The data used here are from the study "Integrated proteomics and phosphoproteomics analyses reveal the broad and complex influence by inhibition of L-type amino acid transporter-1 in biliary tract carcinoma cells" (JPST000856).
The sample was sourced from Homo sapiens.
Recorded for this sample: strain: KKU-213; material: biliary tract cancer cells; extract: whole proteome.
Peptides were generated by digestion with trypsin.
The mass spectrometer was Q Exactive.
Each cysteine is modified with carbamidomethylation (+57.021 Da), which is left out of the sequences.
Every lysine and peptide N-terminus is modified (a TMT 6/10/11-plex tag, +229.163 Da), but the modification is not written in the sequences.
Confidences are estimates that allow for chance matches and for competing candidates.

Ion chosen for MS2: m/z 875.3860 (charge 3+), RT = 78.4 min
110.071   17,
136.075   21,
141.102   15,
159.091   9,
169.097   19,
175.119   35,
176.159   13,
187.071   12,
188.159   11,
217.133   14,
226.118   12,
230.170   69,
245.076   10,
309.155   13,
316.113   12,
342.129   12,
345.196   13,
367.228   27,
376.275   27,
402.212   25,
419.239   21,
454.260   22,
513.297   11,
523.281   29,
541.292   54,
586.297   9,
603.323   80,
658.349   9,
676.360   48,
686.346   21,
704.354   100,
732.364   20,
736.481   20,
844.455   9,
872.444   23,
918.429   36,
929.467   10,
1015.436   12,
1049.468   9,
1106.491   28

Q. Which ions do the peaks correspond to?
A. 175.12 y1 +R; 419.24 y3 +PF; 603.32 y5 +PS; 732.36 y6 +E; 918.43 y8 +GE; 1049.47 y9 +M; 1106.49 y10 +G; 367.23 b1 +H; 454.26 b2 +S; 541.29 b3 +S; 704.35 b4 +Y; 872.44 b6 +PA; 929.47 b7 +G; 402.21 y3-NH3; 586.30 y5-NH3; 523.28 b3-H2O; 686.35 b4-H2O; 513.30 a3; 676.36 a4; 844.46 a6; 141.10 PA-CO internal; 169.10 PA internal; 187.07 EG internal; 226.12 PAG internal; 245.08 ED internal; 316.11 GEE internal; 110.07 H immonium; 136.08 Y immonium; 230.17 whole tag

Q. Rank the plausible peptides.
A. HSSYPAGTEDDEGMGEEPSPFR [99%]

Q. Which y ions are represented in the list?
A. y1, y3, y5, y6, y8, y9 and y10.

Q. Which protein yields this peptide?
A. Bcl2-associated agonist of cell death (BAD, Q92934), residues 73 to 94.

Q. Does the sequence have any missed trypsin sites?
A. No.